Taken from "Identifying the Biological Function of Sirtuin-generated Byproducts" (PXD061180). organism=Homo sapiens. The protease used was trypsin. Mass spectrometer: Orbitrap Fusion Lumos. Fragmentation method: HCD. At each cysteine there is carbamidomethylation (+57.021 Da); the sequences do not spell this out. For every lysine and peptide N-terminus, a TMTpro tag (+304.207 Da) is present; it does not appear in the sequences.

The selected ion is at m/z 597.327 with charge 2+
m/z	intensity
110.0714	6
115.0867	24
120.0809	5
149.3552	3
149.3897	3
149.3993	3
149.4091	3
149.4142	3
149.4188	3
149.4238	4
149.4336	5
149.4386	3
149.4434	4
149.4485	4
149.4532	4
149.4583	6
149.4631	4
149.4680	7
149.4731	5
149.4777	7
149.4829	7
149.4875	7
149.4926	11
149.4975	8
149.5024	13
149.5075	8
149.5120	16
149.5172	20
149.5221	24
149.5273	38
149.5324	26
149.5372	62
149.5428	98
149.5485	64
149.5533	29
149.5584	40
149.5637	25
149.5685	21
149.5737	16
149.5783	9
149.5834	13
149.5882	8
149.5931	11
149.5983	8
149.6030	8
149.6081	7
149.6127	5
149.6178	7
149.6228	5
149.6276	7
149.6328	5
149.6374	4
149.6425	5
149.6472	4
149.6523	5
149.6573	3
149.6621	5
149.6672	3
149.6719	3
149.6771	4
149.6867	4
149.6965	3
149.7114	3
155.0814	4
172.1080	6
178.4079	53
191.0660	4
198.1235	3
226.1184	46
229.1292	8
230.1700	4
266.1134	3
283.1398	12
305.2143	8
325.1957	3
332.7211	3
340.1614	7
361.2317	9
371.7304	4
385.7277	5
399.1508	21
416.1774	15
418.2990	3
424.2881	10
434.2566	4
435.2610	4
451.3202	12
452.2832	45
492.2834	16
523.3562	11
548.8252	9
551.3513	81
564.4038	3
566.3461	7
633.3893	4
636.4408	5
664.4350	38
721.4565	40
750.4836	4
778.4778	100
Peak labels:
| m/z | ion |
|---|---|
| 191.0660 | y2 |
| 416.1774 | y4 |
| 452.2832 | b1 |
| 551.3513 | b2 |
| 664.4350 | b3 |
| 721.4565 | b4 |
| 778.4778 | b5 |
| 399.1508 | y4-NH3 |
| 424.2881 | a1 |
| 523.3562 | a2 |
| 636.4408 | a3 |
| 750.4836 | a5 |
| 283.1398 | int. GPQ |
| 340.1614 | int. GGPQ |
| 120.0809 | Imm-F |
| 305.2143 | tag ion |
Proposed peptide: FVIGGPQGD, probability 98%
Modified residues: only the fixed ones
Elemental formula: C48[13C]7H85N11[15N]2O16
Calculated monoisotopic mass: 1192.6413 Da
Cleavages seen: 6 of 8
Termini: one end was not made by the enzyme
Residues the ladder does not order: P6-Q7, G8-D9